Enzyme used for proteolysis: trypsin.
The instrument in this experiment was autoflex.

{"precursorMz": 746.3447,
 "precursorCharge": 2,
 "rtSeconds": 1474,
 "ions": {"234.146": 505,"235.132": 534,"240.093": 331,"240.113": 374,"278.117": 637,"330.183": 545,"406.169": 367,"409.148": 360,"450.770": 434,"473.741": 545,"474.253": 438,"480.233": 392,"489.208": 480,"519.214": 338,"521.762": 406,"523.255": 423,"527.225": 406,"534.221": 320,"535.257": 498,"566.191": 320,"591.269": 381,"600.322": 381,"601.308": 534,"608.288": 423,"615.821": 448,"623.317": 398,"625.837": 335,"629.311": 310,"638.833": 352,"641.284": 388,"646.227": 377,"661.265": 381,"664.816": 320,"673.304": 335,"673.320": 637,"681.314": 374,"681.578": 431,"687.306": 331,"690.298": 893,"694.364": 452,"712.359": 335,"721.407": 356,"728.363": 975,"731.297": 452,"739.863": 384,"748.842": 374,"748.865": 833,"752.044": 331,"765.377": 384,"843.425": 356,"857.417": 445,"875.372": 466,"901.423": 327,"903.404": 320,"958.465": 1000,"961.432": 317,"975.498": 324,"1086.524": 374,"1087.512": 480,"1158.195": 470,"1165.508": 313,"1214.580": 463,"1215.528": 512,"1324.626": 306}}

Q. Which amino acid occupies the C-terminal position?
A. Glutamine, Q.

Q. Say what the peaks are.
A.
y2: 278.117
b5: 600.322
b7: 857.417
b8: 958.465
b9: 1086.524
b10: 1214.580
b11++: 673.320
b9-NH3++: 535.257

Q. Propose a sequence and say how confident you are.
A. IHVSYQETQQMQ (0.99)

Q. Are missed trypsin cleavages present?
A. None.

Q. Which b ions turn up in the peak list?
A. b5, b7, b8, b9, b10 and b11.

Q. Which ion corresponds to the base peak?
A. What appears at m/z 958.465 is b8, namely the first 8 residues (IHVSYQET), charge 1+.